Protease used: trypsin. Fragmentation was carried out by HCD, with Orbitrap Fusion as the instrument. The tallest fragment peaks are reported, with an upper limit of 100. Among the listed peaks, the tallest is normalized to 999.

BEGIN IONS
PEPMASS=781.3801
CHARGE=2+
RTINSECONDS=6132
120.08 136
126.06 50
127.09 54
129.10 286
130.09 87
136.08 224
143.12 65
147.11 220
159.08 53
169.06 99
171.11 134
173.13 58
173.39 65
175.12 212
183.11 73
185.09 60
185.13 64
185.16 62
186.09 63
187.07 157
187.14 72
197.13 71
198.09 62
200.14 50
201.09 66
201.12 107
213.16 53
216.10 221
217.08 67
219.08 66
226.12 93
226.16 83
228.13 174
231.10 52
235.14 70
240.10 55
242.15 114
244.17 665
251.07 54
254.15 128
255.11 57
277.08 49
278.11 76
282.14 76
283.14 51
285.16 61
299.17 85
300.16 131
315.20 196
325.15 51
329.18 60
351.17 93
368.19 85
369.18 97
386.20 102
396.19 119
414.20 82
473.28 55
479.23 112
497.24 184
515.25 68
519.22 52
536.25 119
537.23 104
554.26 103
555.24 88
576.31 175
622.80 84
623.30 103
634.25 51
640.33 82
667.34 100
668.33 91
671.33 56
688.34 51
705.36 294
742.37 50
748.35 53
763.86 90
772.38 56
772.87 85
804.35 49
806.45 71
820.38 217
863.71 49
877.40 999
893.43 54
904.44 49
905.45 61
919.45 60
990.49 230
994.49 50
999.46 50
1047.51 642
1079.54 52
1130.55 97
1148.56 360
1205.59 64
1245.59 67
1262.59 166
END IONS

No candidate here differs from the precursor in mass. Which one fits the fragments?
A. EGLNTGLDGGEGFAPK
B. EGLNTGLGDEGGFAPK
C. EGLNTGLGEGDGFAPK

Candidate B, EGLNTGLGDEGGFAPK. b and y ions matched: 14 for A, 17 for B and 15 for C.

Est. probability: 99%
Matched peaks: 120.08 = imm. F, 129.10 = y1-H2O, 130.09 = y1-NH3, 143.12 = int GL-CO, 147.11 = y1, 159.08 = a2, 169.06 = b2-H2O, 171.11 = int GL, 187.07 = b2, 198.09 = int NT-H2O, 200.14 = int LN-CO, 216.10 = int NT, 226.16 = y2-H2O, 228.13 = int LN, 244.17 = y2, 282.14 = b3-H2O, 285.16 = int GLN, 300.16 = b3, 315.20 = y3, 329.18 = int LNT, 386.20 = a4, 396.19 = b4-H2O, 414.20 = b4, 497.24 = b5-H2O, 515.25 = b5, 554.26 = b6-H2O, 555.24 = b6-NH3, 576.31 = y6, 622.80 = y13-H2O 2+, 623.30 = y13-H2O 2+ isotope, 667.34 = b7-H2O, 688.34 = y14 2+, 705.36 = y7, 742.37 = b8, 772.38 = p-H2O 2+, 772.87 = p-NH3 2+, 820.38 = y8, 877.40 = y9, 990.49 = y10, 1047.51 = y11, 1130.55 = y12-H2O, 1148.56 = y12, 1262.59 = y13